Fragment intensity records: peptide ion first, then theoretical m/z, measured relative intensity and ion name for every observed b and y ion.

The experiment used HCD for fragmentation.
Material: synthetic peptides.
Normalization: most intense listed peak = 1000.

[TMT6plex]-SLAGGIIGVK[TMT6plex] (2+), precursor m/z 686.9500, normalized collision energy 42
[317.202]=990 b1
[376.276]=890 y1
[430.286]=700 b2
[472.311]=10 y8++
[475.344]=230 y2
[501.323]=460 b3
[532.366]=840 y3
[558.345]=250 b4
[615.366]=1000 b5
[645.450]=450 y4
[728.450]=670 b6
[758.534]=70 y5
[815.555]=100 y6
[841.534]=280 b7
[872.577]=210 y7
[898.556]=280 b8
[943.614]=140 y8
[997.624]=90 b9
[1056.698]=60 y9

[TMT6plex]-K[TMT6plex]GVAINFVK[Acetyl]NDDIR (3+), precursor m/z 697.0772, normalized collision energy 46
[175.119]=400 y1
[288.203]=1000 y2
[294.218]=40 b1++
[322.728]=190 b2++
[372.263]=400 b3++
[403.230]=110 y3
[407.781]=420 b4++
[464.323]=150 b5++
[518.257]=20 y4
[521.345]=380 b6++
[587.428]=60 b1
[594.879]=50 b7++
[632.300]=30 y5
[644.450]=60 b2
[743.518]=80 b3
[802.405]=40 y6
[814.555]=70 b4
[901.474]=20 y7
[927.639]=10 b5
[1041.682]=40 b6
[1048.542]=20 y8
[1162.585]=10 y9

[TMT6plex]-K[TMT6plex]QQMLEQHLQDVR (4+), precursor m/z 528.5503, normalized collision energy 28
[175.119]=121 y1
[274.187]=788 y2
[384.212]=61 y6++
[389.214]=30 y3
[422.276]=61 b3++
[448.241]=61 y7++
[487.797]=61 b4++
[494.615]=273 b8+++
[517.273]=182 y4
[532.310]=121 b9+++
[544.339]=61 b5++
[574.996]=61 b10+++
[608.860]=273 b6++
[613.338]=1000 b11+++
[630.357]=182 y5
[672.889]=303 b7++
[741.419]=61 b8++
[767.416]=30 y6

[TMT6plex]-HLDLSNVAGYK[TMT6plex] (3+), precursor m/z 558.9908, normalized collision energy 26
[270.173]=40 y2++
[298.174]=60 b3++
[298.684]=20 y3++
[334.202]=30 y4++
[354.716]=120 b4++
[367.229]=20 b1
[376.276]=240 y1
[383.737]=10 y5++
[398.232]=140 b5++
[455.253]=910 b6++
[480.313]=20 b2
[504.787]=640 b7++
[539.339]=230 y2
[540.306]=100 b8++
[540.816]=60 y8++
[568.817]=60 b9++
[595.340]=130 b3
[596.361]=1000 y3
[667.398]=820 y4
[708.424]=70 b4
[766.466]=50 y5
[795.456]=90 b5
[880.509]=20 y6
[909.499]=240 b6
[1008.568]=50 b7
[1136.626]=10 b9

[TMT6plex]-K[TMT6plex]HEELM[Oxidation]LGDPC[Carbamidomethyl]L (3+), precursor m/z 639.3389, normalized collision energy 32
[132.102]=40 y1
[292.133]=200 y2
[362.747]=30 b2++
[389.185]=380 y3
[427.268]=70 b3++
[491.790]=170 b4++
[504.212]=10 y4
[548.332]=240 b5++
[587.428]=30 b1
[621.849]=320 b6++
[678.391]=100 b7++
[706.902]=130 b8++
[764.416]=1000 b9++
[812.942]=20 b10++
[1095.656]=10 b5

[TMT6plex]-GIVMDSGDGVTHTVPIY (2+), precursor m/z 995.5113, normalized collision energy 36
[287.192]=211 b1
[295.165]=113 y2
[392.218]=282 y3
[400.276]=521 b2
[491.286]=56 y4
[499.344]=605 b3
[630.385]=380 b4
[699.848]=380 b12++
[729.393]=28 y6
[745.412]=1000 b5
[750.372]=423 b13++
[799.906]=56 b14++
[832.444]=197 b6
[848.432]=28 b15++
[889.465]=127 b7
[1004.492]=676 b8
[1061.513]=732 b9
[1160.582]=549 b10
[1261.630]=408 b11
[1398.688]=42 b12

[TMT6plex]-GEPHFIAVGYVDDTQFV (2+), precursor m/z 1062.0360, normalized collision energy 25
[416.234]=177 b2
[569.316]=118 b9++
[650.346]=118 b4
[650.848]=177 b10++
[700.382]=118 b11++
[757.896]=177 b12++
[797.414]=118 b5
[815.409]=294 b13++
[823.383]=59 y7
[865.933]=235 b14++
[910.498]=235 b6
[929.962]=1000 b15++
[981.536]=235 b7
[1003.497]=647 b16++
[1080.604]=412 b8
[1300.689]=118 b10
[1399.757]=118 b11

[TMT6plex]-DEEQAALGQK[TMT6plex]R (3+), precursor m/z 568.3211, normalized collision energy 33
[175.119]=390 y1
[345.197]=270 b1
[359.232]=40 y4++
[415.774]=130 y5++
[451.293]=130 y6++
[474.240]=260 b2
[486.811]=130 y7++
[550.841]=580 y8++
[603.282]=470 b3
[615.362]=450 y9++
[679.883]=870 y10++
[717.457]=180 y4
[731.341]=480 b4
[764.922]=1000 b10++
[802.378]=540 b5
[830.541]=140 y5
[873.415]=700 b6
[901.578]=130 y6
[972.615]=70 y7
[986.499]=70 b7

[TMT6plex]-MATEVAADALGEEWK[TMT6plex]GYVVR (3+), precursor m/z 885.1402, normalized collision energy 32
[175.119]=500 y1
[568.843]=250 y7++
[662.338]=250 b4
[761.406]=250 b5
[818.456]=1000 y12++
[1018.508]=500 b8